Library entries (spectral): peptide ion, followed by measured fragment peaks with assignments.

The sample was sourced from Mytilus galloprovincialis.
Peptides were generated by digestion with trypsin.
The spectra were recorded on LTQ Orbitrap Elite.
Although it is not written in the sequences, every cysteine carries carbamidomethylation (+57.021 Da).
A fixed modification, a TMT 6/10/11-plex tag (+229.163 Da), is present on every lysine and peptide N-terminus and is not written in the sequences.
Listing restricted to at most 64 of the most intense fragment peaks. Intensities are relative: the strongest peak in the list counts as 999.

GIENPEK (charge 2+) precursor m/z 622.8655
110.071 55
136.076 16
173.149 35
175.119 12
175.156 14
186.153 50
188.160 72
226.082 12
229.166 15
230.170 661 cleaved tag
248.180 15
253.242 682
253.254 669
255.248 999
255.261 676
259.196 62 a1
259.261 641
259.274 770
287.191 236 b1
313.242 12
330.270 19
343.253 16
351.311 37
372.280 255 a2
373.208 14
376.276 238 y1
393.233 14
400.275 134 b2
437.287 14
444.243 23
446.243 13
447.255 45
471.313 16
501.322 107 a3
505.318 42 y2
529.317 316 b3
536.302 12
546.343 17
589.309 13
598.340 29
601.364 16
602.370 408 y3
615.366 99 a4
626.331 13 b4-NH3
637.350 19
642.354 13
643.360 296 b4
671.391 13
699.384 28 y4-NH3
716.412 125 y4
740.406 24 b5
787.460 22
841.451 26
845.455 72 y5
869.459 49 b6
887.469 47
958.530 20
1015.562 50
1016.547 12
1069.570 18
1071.568 47
1086.597 75
1087.597 240
1089.609 175
Certainty: high

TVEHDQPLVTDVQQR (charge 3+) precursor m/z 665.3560
101.070 58 immonium Q
110.071 588 immonium H
116.070 22
133.061 26
158.093 33 y1-NH3
175.119 142 y1
181.098 28
183.149 164 internal-PL-CO
185.166 28
211.144 156 internal-PL
217.082 31 internal-TD
228.135 22 internal-VQ
230.170 132 cleaved tag
251.247 164
253.093 70 internal-HD
253.242 129
253.254 142
255.248 171
255.261 123
257.255 116
259.262 105
259.275 109
267.109 33 internal-EH
269.124 29
286.152 74 y2-NH3
303.179 31 y2
303.224 30 a1
310.214 39 internal-PLV
316.151 73 internal-VTD
328.206 39
331.218 165 b1
376.276 36
380.156 57
396.203 31
397.184 41
402.291 56 a2
414.210 38 y3-NH3
430.287 198 b2
431.237 36 y3
444.209 29 internal-TDVQ
456.244 38
461.730 38 b6-NH3(2+)
508.277 25
513.279 26 y4-NH3
526.287 73 internal-PLVTD
530.305 344 y4
531.335 145 a3
558.327 38
559.329 999 b3
628.303 23 y5-NH3
645.333 102 y5
650.383 37
668.392 37 a4
696.386 203 b4
739.435 95
746.380 344 y6
811.415 602 b5
828.439 217
845.448 333 y7
939.469 223 b6
958.531 159 y8
991.505 45
1055.583 460 y9
1166.613 83 y10-NH3
Certainty: high

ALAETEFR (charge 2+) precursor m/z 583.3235
102.054 89 immonium E
110.071 66
112.087 74 immonium R-NH3
116.071 71
120.081 447 immonium F
136.076 155
158.092 192 y1-NH3
169.134 63
175.119 594 y1
176.159 62
185.129 59
186.153 119
188.160 80
190.065 63
199.107 62
201.087 67
227.103 86
230.170 761 cleaved tag
233.129 116
245.076 70
253.241 730
253.254 679
255.248 999
255.260 538
257.255 526
257.267 430
259.261 506
261.123 91
261.268 446
273.212 154 a1
301.208 157 b1
305.161 167 y2-NH3
322.187 318 y2
331.219 111
342.177 63
359.213 167
376.275 180
384.188 105
414.292 132 b2
456.266 76
474.656 60
485.328 144 b3
552.276 125 y4
558.470 62
591.335 100
614.371 303 b4
619.326 131
697.407 99 b5-H2O
715.418 222 b5
738.399 75
749.353 63
752.355 119 y6
808.395 242
821.426 57
844.467 103 b6
866.122 61
890.993 63
936.471 82
964.487 66
993.498 120
1008.508 291
1010.530 378
1039.510 67
1055.129 64
Certainty: high